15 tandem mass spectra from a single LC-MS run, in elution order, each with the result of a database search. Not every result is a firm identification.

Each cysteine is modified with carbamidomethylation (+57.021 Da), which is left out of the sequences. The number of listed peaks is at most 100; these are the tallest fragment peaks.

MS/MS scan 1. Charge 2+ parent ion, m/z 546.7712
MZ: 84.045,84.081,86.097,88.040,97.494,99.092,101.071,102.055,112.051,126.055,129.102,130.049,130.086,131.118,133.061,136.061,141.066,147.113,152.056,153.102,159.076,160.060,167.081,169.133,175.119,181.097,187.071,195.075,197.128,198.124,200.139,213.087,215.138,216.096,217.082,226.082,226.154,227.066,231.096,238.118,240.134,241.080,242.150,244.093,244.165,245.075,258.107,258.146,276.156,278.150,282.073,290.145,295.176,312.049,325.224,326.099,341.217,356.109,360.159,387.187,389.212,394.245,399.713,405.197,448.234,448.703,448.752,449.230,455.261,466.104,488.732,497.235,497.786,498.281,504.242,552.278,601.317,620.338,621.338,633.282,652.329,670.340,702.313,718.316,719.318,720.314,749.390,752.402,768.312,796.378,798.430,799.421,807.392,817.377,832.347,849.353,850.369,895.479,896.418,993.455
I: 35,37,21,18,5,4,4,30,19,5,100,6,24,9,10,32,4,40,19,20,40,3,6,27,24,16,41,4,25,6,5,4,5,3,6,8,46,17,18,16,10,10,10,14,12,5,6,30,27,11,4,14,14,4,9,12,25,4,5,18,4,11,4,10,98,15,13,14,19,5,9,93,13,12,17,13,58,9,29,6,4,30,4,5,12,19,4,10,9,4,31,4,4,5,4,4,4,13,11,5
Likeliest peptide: VPKS[Phospho]PVEEK
Confidence: 99%
Peak labels: 84.045 immonium E-H2O, 84.081 immonium K-NH3, 102.055 immonium E, 129.102 y1-H2O, 130.086 y1-NH3, 147.113 y1, 169.133 a2, 197.128 b2, 258.146 y2-H2O, 276.156 y2, 325.224 b3, 387.187 y3-H2O, 394.245 b4-H3PO4, 405.197 y3, 448.703 y7 2+, 488.732 y8-NH3 2+, 497.235 y8 2+, 497.786 parent-H3PO4 2+, 601.317 y5, 670.340 b6-H2O, 718.316 int. PKS[Phospho]PVE, 768.312 y6, 798.430 y7-H3PO4, 817.377 b7, 895.479 y8-H3PO4, 896.418 y7, 993.455 y8

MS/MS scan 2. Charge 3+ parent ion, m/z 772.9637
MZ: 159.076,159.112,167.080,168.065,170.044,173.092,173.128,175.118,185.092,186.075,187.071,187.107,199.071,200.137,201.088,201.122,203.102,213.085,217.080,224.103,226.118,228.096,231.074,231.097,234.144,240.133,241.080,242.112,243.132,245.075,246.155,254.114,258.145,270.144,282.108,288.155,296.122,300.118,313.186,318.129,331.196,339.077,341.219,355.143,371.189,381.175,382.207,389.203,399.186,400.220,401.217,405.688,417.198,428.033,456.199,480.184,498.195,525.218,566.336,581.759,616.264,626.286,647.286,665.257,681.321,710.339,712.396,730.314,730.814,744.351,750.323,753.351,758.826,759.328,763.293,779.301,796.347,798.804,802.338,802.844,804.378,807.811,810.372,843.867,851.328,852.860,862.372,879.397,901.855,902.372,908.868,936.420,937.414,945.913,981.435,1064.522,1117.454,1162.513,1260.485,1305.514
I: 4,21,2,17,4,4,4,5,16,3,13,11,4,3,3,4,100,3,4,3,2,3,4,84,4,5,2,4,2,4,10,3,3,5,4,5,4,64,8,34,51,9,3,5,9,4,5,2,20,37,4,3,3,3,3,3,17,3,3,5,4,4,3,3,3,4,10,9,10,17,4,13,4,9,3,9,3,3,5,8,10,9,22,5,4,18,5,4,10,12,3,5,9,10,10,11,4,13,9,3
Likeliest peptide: TESVTSGPMS[Phospho]PEGS[Phospho]PSKS[Phospho]PSK
Confidence: 98%
Peak labels: 159.076 int. EG-CO, 159.112 int. SV-CO, 167.080 int. PS-H2O, 173.128 int. VT-CO, 185.092 int. PS, 187.071 int. EG, 187.107 int. SV, 199.071 int. ES-H2O, 201.122 int. VT, 203.102 a2, 213.085 b2-H2O, 217.080 int. ES, 224.103 int. SGP-H2O, 231.097 b2, 234.144 y2, 242.112 int. SGP, 270.144 int. SVT-H2O, 288.155 int. SVT, 300.118 b3-H2O, 313.186 y3-H2O, 318.129 b3, 331.196 y3, 389.203 a4, 399.186 b4-H2O, 400.220 y4-H3PO4, 405.688 y7 2+, 417.198 b4, 480.184 y4-H2O, 498.195 y4, 581.759 y11-H3PO4 2+, 626.286 y5, 665.257 y12-H3PO4 2+, 712.396 y7-H3PO4, 779.301 y14-H3PO4 2+, 807.811 y15-H3PO4 2+, 810.372 y7, 851.328 y16-H3PO4 2+, 879.397 y8-H3PO4, 901.855 y17-H3PO4 2+, 936.420 y9-H3PO4, 1162.513 y11-H3PO4, 1260.485 y11

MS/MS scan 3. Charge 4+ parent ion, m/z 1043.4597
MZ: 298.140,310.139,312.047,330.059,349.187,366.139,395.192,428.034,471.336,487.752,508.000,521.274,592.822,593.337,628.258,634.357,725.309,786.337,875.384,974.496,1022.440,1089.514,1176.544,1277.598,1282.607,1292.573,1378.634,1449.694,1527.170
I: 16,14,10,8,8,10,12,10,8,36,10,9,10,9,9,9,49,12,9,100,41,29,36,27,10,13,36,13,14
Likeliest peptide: EPAPPN[Deamidated]GS[Phospho]AAEPPAEAGSREENQAGPEATTSDPQDLDMKK
Confidence: 55%
Other possibilities: EPAPPNGSAAEPPAEAGS[Phospho]REENQAGPEATTSDPQDLDMKK picked at isotope +1 (confidence 15%); EPAPPNGS[Phospho]AAEPPAEAGSREENQAGPEATTSDPQDLDMKK picked at isotope +1 (confidence 15%); anything else (confidence 15%)
Peak labels for the leading candidate: 298.140 b3, 310.139 int. PPN[Deamidated], 395.192 b4, 487.752 y8 2+, 521.274 y4, 634.357 y5, 875.384 b10-H3PO4, 974.496 y8, 1089.514 y9, 1176.544 y10, 1277.598 y11, 1378.634 y12, 1449.694 y13

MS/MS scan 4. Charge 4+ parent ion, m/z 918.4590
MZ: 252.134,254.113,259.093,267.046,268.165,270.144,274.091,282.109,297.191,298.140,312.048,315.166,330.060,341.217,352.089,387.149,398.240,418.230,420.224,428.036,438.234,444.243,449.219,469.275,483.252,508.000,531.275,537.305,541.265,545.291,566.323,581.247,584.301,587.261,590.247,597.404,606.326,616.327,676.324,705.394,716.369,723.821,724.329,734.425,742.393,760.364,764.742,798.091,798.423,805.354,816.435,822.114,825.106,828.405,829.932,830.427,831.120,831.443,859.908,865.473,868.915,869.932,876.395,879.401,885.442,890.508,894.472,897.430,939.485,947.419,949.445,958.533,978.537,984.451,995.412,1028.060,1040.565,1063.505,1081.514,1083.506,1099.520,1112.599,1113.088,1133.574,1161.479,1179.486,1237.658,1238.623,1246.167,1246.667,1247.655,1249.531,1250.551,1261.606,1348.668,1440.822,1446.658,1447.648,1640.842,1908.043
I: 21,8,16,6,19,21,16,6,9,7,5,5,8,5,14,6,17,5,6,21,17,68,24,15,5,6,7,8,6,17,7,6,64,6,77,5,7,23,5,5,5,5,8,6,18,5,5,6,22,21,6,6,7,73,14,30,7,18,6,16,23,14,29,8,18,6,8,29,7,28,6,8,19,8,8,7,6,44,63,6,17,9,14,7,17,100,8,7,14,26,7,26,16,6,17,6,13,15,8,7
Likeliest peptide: TPAKADPALLN[Deamidated]NHSNLKPAPTAPAVPSS[Phospho]PDATPEAK picked at isotope +1
Confidence: 45%
Other possibilities: TPAKADPALLNN[Deamidated]HSNLKPAPTAPAVPSS[Phospho]PDATPEAK picked at isotope +1 (confidence 35%); TPAKADPALLNNHSN[Deamidated]LKPAPTAPAVPSS[Phospho]PDATPEAK picked at isotope +1 (confidence 10%)
Peak labels for the leading candidate: 252.134 b3-H2O, 268.165 int. PAV, 270.144 b3, 297.191 int. PAK, 298.140 int. PEA, 315.166 int. KAD, 352.089 int. PSS[Phospho], 398.240 b4, 438.234 int. PAPTA, 444.243 y4, 449.219 y9-H3PO4 2+, 469.275 b5, 483.252 int. PAKAD, 537.305 int. PTAPAV, 541.265 y11-H3PO4 2+, 545.291 y5, 581.247 y11-H2O 2+, 584.301 b6, 590.247 y11 2+, 616.327 y6, 716.369 b14 2+, 723.821 y14 2+, 724.329 y14 2+ iso1, 798.091 b24 3+, 798.423 b24 3+ iso1, 828.405 y8, 829.932 b16 2+, 830.427 b16 2+ iso1, 831.120 b25 3+, 865.473 b9, 897.430 y9-H3PO4, 984.451 y10-H3PO4, 995.412 y9, 1081.514 y11-H3PO4, 1112.599 b22 2+, 1161.479 y11-H2O, 1179.486 y11, 1237.658 b25-NH3 2+, 1246.167 b25 2+, 1246.667 b25 2+ iso1, 1348.668 y14-H3PO4, 1446.658 y14, 1640.842 b16-H2O

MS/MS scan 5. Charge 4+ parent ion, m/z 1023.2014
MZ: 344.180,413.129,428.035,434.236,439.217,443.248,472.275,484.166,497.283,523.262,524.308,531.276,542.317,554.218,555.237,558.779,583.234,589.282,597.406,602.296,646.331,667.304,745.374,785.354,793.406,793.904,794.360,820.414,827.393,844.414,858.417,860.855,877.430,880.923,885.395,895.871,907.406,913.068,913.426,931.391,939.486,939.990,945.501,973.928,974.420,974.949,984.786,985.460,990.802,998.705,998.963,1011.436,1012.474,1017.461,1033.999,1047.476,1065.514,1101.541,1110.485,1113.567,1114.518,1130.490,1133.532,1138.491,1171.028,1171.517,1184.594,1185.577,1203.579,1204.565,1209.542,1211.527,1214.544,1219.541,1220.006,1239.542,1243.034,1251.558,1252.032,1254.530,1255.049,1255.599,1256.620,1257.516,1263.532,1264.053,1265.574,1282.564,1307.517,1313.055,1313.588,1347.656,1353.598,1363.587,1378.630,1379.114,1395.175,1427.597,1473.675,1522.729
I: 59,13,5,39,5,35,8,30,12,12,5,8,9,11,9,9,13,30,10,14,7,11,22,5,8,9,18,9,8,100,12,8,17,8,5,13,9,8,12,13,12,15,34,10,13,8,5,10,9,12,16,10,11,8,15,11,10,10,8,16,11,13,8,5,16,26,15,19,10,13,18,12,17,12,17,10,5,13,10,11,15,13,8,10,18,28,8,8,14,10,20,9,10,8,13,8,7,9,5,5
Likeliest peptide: EETGHLM[Oxidation]QAEDTSHHAAPMSVPEPHAATVS[Phospho]PPTDGTTR picked at isotope +1
Confidence: 90%
Peak labels: 434.236 y4, 554.218 b5, 667.304 b6, 745.374 y15-H3PO4 2+, 785.354 y15-H2O 2+, 794.360 y15 2+, 827.393 y8-NH3, 844.414 y8, 858.417 y17-H3PO4 2+, 895.871 b16 2+, 907.406 y17 2+, 913.426 y9-H3PO4, 931.391 b17 2+, 1065.514 y21-H3PO4 2+, 1110.485 y10, 1138.491 b21 2+, 1184.594 y12-H3PO4, 1211.527 y11, 1243.034 b23-NH3 2+, 1257.516 b11, 1282.564 y12, 1313.588 y25-H2O 2+, 1353.598 y13, 1363.587 parent 3+

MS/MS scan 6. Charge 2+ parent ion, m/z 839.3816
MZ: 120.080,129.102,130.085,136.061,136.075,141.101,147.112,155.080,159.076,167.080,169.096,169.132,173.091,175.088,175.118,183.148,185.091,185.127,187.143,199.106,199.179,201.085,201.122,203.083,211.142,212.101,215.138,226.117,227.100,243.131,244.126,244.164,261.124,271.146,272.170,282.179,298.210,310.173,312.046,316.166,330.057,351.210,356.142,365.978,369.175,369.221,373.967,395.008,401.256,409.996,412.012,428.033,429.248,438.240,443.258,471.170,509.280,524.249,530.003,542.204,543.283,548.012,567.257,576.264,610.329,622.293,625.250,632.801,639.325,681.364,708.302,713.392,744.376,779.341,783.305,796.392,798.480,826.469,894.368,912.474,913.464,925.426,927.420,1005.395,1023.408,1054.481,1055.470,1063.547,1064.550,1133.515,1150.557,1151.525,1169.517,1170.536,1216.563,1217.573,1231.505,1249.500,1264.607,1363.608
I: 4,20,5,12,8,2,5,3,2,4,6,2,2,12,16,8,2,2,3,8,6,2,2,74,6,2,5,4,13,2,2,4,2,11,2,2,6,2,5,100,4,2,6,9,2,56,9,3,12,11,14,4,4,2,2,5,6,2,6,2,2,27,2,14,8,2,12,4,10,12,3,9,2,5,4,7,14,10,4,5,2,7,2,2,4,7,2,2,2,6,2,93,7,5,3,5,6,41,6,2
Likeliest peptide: MALLPQ[Deamidated]EDAT[Phospho]ASPPR
Confidence: 90%
Peak labels: 159.076 int. AS, 167.080 int. SP-H2O, 175.088 a2, 175.118 y1, 183.148 int. LP-CO, 185.091 int. SP, 185.127 int. AL, 199.106 int. PQ[Deamidated]-CO, 203.083 b2, 211.142 int. LP, 227.100 int. PQ[Deamidated], 272.170 y2, 298.210 int. ALL, 316.166 b3, 351.210 y3-H2O, 356.142 int. PQ[Deamidated]E, 369.221 y3, 401.256 a4, 429.248 b4, 438.240 y4-H2O, 471.170 int. PQ[Deamidated]ED, 509.280 y5-H2O, 542.204 int. PQ[Deamidated]EDA, 576.264 y11-H3PO4 2+, 610.329 y6-H3PO4, 625.250 y11 2+, 632.801 y12-H3PO4 2+, 681.364 y7-H3PO4, 708.302 y6, 779.341 y7, 796.392 y8-H3PO4, 894.368 y8, 925.426 y9-H3PO4, 1005.395 y9-H2O, 1023.408 y9, 1054.481 y10-H3PO4, 1151.525 y11-H3PO4, 1249.500 y11, 1264.607 y12-H3PO4

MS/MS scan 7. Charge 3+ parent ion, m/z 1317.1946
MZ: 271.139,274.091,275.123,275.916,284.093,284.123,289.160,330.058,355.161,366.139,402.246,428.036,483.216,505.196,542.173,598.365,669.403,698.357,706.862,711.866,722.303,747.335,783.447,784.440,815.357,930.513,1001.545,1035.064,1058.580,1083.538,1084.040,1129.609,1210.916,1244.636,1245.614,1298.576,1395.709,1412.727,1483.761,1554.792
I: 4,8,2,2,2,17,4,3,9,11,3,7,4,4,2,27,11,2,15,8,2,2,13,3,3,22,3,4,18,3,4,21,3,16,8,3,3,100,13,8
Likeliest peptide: GVNFAEEPM[Oxidation]HS[Phospho]DS[Phospho]EDGEEEEAAPADAGAFNAPVINR picked at isotope +1
Confidence: 75%
Other possibilities: GVNFAEEP[Oxidation]MHS[Phospho]DS[Phospho]EDGEEEEAAPADAGAFNAPVINR picked at isotope +1 (confidence 15%)
Same sequence; the site is what is uncertain.
Peak labels for the leading candidate: 271.139 b3, 284.123 int. PAD, 289.160 y2, 355.161 int. APAD, 402.246 y3, 483.216 int. PADAGA, 598.365 y5, 669.403 y6, 698.357 y14-NH3 2+, 706.862 y14 2+, 747.335 b7, 783.447 y7, 930.513 y8, 1001.545 y9, 1058.580 y10, 1129.609 y11, 1244.636 y12, 1395.709 y14-NH3, 1412.727 y14, 1483.761 y15, 1554.792 y16

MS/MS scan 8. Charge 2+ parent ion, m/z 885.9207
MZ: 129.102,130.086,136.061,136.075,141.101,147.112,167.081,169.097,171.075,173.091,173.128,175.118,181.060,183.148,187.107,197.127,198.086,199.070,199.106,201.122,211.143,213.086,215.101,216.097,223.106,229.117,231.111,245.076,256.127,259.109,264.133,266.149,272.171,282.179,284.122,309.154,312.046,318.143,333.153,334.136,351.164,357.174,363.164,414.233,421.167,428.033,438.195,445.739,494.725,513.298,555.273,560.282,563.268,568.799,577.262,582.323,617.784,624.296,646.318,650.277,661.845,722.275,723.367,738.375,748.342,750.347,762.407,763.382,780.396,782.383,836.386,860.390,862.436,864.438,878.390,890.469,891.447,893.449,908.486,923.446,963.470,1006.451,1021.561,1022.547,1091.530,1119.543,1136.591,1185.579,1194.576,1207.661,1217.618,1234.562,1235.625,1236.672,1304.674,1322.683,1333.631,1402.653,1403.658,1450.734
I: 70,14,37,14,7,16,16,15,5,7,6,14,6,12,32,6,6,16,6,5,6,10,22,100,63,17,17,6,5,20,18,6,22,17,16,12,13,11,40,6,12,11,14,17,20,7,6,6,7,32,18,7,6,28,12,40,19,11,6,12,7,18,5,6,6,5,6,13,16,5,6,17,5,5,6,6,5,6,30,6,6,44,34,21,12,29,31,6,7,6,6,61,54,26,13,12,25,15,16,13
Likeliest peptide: KLGDVS[Phospho]PTQIDVSQFG
Confidence: 99%
Peak labels: 223.106 y2, 282.179 b3-NH3, 333.153 y3-H2O, 334.136 y3-NH3, 351.164 y3, 357.174 int. QID, 363.164 int. SQF, 414.233 b4, 421.167 y4-NH3, 438.195 y4, 494.725 b9-H2O 2+, 513.298 b5, 555.273 int. PTQID, 568.799 b11-H3PO4 2+, 582.323 b6-H3PO4, 617.784 b11 2+, 661.845 b13-H3PO4 2+, 748.342 y7-NH3, 860.390 b8-H2O, 878.390 b8, 908.486 b9-H3PO4, 1006.451 b9, 1021.561 b10-H3PO4, 1091.530 y10, 1119.543 b10, 1136.591 b11-H3PO4, 1234.562 b11, 1322.683 b13-H3PO4, 1333.631 b12, 1402.653 b13-H2O, 1403.658 b13-H2O iso1, 1450.734 b14-H3PO4

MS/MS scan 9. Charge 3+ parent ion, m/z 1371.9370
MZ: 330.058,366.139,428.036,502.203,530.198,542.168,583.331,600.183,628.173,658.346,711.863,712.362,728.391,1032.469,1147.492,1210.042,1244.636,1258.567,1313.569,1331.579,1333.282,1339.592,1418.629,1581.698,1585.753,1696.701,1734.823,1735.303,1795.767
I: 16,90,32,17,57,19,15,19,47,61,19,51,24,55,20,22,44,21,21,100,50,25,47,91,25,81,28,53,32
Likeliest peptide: QS[Phospho]PDHPTVGAGVLHITEN[Deamidated]GPTEVDYSPSDMQDSSLSHK
Confidence: 80%
Other possibilities: QS[Phospho]PDHPTVGAGVLHITENGPTEVDYSPSDMQDSSLSHK picked at isotope +1 (confidence 10%)
Either deamidation, or the instrument picked a heavier isotope.
Peak labels for the leading candidate: 628.173 b5-NH3, 658.346 y6, 1032.469 y9, 1147.492 y10, 1313.569 y12-H2O, 1331.579 y12, 1339.592 b13, 1696.701 y15, 1735.303 y33 2+, 1795.767 y16

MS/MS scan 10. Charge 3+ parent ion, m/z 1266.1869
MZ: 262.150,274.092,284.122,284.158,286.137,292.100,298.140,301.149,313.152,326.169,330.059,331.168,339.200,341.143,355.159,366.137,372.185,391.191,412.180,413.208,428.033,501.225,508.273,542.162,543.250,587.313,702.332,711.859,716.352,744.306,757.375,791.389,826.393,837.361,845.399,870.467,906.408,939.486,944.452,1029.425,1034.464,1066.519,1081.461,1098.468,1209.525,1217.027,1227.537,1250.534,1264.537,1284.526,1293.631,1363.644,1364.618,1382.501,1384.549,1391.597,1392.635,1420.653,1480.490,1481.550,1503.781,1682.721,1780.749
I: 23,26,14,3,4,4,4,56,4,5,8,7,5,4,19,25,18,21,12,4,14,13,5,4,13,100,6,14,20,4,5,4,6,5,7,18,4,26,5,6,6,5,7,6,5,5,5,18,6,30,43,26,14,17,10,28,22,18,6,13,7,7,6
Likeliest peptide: APEPLGPEDQSELGPEQLEAEVGES[Phospho]S[Phospho]DEEPVESR picked at isotope +1
Confidence: 80%
Other possibilities: APEPLGPEDQSELGPEQ[Deamidated]LEAEVGES[Phospho]S[Phospho]DEEPVESR (confidence 5%)
Either deamidation, or the instrument picked a heavier isotope.
Peak labels for the leading candidate: 262.150 y2, 284.122 int. GPE, 286.137 int. EVG, 298.140 b3, 326.169 int. EPV, 355.159 int. PEQ, 391.191 y3, 412.180 int. GPEQ, 508.273 b5, 587.313 y5, 716.352 y6, 791.389 b8, 845.399 y7, 906.408 b9, 1034.464 b10, 1250.534 b12, 1363.644 b13, 1382.501 y12-H3PO4, 1420.653 b14, 1480.490 y12, 1481.550 y13-H3PO4

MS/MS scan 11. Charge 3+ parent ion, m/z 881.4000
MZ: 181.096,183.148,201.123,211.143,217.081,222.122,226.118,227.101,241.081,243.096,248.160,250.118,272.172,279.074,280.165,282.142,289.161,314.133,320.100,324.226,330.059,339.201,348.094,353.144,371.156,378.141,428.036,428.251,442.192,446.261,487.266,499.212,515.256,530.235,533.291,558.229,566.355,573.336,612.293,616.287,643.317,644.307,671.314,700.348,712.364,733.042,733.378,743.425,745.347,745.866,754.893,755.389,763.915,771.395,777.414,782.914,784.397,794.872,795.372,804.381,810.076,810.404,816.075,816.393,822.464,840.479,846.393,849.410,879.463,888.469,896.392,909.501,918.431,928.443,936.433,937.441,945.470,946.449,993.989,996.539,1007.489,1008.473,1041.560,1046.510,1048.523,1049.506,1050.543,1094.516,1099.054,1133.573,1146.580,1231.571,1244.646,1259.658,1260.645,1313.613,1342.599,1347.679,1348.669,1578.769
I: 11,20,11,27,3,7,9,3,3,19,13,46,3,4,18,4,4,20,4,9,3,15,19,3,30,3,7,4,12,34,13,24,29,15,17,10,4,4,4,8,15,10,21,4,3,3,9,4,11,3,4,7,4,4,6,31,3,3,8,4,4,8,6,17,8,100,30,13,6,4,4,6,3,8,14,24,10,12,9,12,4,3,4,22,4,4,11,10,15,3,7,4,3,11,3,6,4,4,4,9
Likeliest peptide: T[Phospho]PS[Phospho]PLILEGTIEHSS[Phospho]PPLSPTTK
Confidence: 95%
Peak labels: 181.096 b2-H3PO4, 248.160 y2, 279.074 b2, 324.226 int. PLI, 348.094 b3-H3PO4, 378.141 int. S[Phospho]PL, 428.251 y4-H2O, 446.261 y4, 533.291 y5, 558.229 b5-H3PO4, 566.355 int. PLILE, 616.287 y11 2+, 671.314 b6-H3PO4, 733.042 y20 3+, 743.425 y7, 784.397 b7-H3PO4, 816.393 y15 2+, 822.464 y8-H2O, 840.479 y8, 888.469 y17-H3PO4 2+, 909.501 y9-H3PO4, 928.443 y17-H2O 2+, 937.441 y17 2+, 993.989 y18 2+, 996.539 y10-H3PO4, 1007.489 y9, 1050.543 y19 2+, 1094.516 y10, 1099.054 y20 2+, 1231.571 y11, 1342.599 y12-H2O

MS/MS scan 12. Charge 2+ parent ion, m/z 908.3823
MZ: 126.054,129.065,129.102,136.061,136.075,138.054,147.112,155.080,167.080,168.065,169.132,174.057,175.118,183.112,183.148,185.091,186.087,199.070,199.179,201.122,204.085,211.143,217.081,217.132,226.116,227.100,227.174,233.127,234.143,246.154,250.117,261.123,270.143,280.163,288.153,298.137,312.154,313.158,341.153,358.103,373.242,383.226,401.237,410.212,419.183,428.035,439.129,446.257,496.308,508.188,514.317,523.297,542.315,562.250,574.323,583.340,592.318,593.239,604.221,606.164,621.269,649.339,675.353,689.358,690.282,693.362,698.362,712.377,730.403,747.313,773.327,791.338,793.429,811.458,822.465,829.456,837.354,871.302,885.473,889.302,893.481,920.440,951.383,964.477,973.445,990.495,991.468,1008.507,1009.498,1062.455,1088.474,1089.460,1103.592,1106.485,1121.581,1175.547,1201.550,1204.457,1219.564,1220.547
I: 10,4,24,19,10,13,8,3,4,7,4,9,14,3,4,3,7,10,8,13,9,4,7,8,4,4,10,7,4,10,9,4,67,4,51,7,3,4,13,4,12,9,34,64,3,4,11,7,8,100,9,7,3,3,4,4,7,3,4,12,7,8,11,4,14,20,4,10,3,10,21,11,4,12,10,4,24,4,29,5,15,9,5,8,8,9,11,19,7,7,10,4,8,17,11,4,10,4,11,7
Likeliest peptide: SSLLLDTVT[Phospho]SIPS[Phospho]S[Phospho]R
Confidence: 55%
Other possibilities: SSLLLDTVTS[Phospho]IPS[Phospho]S[Phospho]R (confidence 35%); SSLLLDT[Phospho]VTSIPS[Phospho]S[Phospho]R (confidence 5%)
Same sequence; the site is what is uncertain.
Peak labels for the leading candidate: 175.118 y1, 270.143 b3-H2O, 288.153 b3, 373.242 a4, 383.226 b4-H2O, 401.237 b4, 496.308 b5-H2O, 508.188 y4-H3PO4, 514.317 b5, 606.164 y4, 621.269 y5-H3PO4, 712.377 b7-H2O, 811.458 b8-H2O, 829.456 b8, 1204.457 y10-H3PO4

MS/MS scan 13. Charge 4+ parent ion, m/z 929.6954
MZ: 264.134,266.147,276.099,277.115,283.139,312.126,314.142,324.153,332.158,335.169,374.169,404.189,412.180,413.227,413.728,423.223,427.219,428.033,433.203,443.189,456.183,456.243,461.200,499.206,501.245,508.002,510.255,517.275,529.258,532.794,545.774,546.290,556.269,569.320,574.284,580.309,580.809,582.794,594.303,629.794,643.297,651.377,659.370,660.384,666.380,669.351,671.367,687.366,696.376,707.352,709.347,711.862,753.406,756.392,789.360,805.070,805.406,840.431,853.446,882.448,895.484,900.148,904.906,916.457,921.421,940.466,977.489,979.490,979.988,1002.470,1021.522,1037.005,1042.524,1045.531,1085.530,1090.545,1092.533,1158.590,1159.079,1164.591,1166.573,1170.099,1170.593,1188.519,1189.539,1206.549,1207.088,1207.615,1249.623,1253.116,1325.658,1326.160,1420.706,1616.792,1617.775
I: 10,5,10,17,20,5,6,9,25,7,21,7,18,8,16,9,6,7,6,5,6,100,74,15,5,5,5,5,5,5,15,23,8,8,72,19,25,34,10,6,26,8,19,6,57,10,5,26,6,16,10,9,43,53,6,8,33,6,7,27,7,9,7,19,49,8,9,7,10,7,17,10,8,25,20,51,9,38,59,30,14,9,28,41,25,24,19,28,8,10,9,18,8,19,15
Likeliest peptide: SPFEIIS[Phospho]PPAS[Phospho]PPEM[Oxidation]VGQRVPSAPGQESPIPDPK picked at isotope +1
Confidence: 85%
Other possibilities: anything else (confidence 15%)
Peak labels: 266.147 int. PPA, 283.139 int. PGQ, 314.142 b3-H2O, 324.153 int. PPE, 332.158 b3, 374.169 int. PFE, 412.180 int. PGQE, 423.223 int. PIPD, 427.219 int. ESPI, 433.203 a4, 443.189 b4-H2O, 456.243 y4, 461.200 b4, 546.290 a5, 556.269 b5-H2O, 569.320 y5, 574.284 b5, 582.794 y11 2+, 659.370 a6, 666.380 y6, 669.351 b6-H2O, 687.366 b6, 753.406 y7, 756.392 b7-H3PO4, 853.446 b8-H3PO4, 882.448 y8, 1021.522 b10-H3PO4, 1164.591 y11, 1166.573 y22 2+, 1188.519 b11-H3PO4, 1249.623 y24-H3PO4 2+

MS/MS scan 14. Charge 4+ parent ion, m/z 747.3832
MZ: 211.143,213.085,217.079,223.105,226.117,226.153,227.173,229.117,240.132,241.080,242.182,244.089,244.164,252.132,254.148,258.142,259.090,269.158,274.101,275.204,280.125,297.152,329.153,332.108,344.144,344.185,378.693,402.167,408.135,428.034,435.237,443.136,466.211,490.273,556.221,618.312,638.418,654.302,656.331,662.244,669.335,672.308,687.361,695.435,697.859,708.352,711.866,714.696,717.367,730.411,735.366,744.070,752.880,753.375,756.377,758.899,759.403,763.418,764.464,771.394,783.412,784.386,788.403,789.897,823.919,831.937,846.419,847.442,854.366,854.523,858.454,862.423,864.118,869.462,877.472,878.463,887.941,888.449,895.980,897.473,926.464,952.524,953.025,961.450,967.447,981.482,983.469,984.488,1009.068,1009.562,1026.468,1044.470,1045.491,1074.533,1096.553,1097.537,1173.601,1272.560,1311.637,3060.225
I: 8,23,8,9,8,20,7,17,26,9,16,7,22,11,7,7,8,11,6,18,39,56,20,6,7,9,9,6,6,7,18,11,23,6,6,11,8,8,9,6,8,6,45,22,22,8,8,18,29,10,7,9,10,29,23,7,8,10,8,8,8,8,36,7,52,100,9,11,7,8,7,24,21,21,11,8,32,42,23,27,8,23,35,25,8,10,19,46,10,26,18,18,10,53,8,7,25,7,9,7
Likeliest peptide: S[Phospho]QVETDDLILKPGVVHVIDIDRGEEK picked at isotope +2
Confidence: 90%
Peak labels: 254.148 int. PGV, 258.142 y2-H2O, 297.152 b3-H3PO4, 329.153 int. DRG, 332.108 int. TDD, 344.144 int. DDL, 490.273 int. PGVVH, 618.312 y5, 783.412 y14 2+, 831.937 y15 2+, 846.419 y7, 864.118 y23 3+, 895.980 y16 2+, 952.524 y17 2+, 953.025 y17 2+ iso1, 961.450 y8, 983.469 b9-H3PO4, 1009.068 y18 2+, 1009.562 y18 2+ iso1, 1074.533 y9, 1096.553 b10-H3PO4, 1173.601 y10

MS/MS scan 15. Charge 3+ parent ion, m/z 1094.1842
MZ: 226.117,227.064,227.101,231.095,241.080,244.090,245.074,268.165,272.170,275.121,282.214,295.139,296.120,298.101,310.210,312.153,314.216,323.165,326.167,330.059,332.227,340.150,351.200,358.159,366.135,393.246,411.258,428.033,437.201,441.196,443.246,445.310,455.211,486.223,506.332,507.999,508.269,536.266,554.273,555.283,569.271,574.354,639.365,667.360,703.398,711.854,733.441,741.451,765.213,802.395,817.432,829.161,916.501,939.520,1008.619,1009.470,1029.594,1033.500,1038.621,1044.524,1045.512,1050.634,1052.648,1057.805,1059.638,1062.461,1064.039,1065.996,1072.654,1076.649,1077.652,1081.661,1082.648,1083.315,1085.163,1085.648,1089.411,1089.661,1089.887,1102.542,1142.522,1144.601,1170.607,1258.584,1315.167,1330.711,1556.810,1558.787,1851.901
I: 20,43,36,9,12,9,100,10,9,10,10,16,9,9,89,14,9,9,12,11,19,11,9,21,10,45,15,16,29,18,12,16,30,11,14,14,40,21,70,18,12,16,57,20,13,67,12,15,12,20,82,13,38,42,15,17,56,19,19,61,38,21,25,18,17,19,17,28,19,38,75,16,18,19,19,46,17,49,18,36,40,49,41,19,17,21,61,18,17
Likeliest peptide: EDLPVITIDPAS[Phospho]PQS[Phospho]PESVDLVNEELKGK picked at isotope +1
Confidence: 98%
Peak labels: 227.064 b2-H2O, 245.074 b2, 310.210 int. LPV, 314.216 y3-H2O, 326.167 int. DLP, 332.227 y3, 340.150 b3-H2O, 358.159 b3, 411.258 int. PVIT, 437.201 b4-H2O, 443.246 int. ITID, 445.310 y4, 455.211 b4, 536.266 b5-H2O, 554.273 b5, 574.354 y5, 639.365 a6, 667.360 b6, 703.398 y6, 817.432 y7, 916.501 y8, 1009.470 y18-H3PO4 2+, 1029.594 y9, 1142.522 y20 2+, 1144.601 y10, 1330.711 y12, 1556.810 y14, 1851.901 y16

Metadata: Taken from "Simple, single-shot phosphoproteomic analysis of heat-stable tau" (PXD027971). Species listed for the study: Macaca mulatta and Rattus norvegicus. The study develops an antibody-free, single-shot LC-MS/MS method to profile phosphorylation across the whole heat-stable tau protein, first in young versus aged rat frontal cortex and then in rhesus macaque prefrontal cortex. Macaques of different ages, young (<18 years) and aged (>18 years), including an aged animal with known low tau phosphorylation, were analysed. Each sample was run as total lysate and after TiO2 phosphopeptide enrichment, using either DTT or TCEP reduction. The protease used was trypsin. Instrument for these spectra: Q Exactive.